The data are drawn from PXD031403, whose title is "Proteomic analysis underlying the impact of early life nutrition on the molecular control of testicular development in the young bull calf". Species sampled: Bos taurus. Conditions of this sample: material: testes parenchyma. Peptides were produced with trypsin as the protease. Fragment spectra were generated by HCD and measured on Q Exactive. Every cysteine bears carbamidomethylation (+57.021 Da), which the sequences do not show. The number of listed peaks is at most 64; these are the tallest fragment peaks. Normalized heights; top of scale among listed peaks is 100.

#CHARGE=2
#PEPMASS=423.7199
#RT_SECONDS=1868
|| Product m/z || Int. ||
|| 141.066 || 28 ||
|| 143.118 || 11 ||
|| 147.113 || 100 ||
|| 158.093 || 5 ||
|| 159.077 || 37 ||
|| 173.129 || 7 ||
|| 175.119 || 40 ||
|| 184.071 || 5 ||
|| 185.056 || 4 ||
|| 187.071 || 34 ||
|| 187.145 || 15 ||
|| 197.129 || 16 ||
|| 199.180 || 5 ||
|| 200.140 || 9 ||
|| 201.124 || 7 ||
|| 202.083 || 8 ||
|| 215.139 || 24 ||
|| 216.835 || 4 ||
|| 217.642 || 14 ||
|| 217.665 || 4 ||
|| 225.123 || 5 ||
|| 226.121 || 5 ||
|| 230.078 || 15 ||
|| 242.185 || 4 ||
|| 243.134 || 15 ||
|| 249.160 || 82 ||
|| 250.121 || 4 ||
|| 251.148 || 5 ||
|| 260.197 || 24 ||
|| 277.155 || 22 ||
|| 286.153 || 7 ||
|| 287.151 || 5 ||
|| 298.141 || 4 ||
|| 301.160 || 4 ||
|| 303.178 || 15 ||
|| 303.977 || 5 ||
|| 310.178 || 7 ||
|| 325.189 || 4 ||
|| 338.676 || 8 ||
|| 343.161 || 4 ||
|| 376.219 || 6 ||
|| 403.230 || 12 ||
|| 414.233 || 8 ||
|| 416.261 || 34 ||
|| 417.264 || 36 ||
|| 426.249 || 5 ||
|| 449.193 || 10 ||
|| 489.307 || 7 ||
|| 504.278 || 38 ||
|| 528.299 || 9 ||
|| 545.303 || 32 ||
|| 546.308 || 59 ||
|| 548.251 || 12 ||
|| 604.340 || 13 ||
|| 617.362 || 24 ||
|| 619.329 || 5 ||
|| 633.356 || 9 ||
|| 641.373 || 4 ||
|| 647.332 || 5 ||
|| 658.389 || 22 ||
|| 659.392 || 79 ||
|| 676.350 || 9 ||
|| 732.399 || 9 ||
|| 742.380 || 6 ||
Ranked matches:
* NDLTLDR (probable, 90%)
Modified residues: none; Calculated mass: 845.4243 Da; Share of listed intensity explained: 14%; Cleavages seen: 4 of 6; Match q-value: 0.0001; Precursor neutral mass: 845.425 Da
Identified fragments: 175.119 [y1] | 403.230 [y3] | 504.278 [y4] | 617.362 [y5] | 230.078 [b2] | 343.161 [b3] | 158.093 [y1-17] | 202.083 [a2]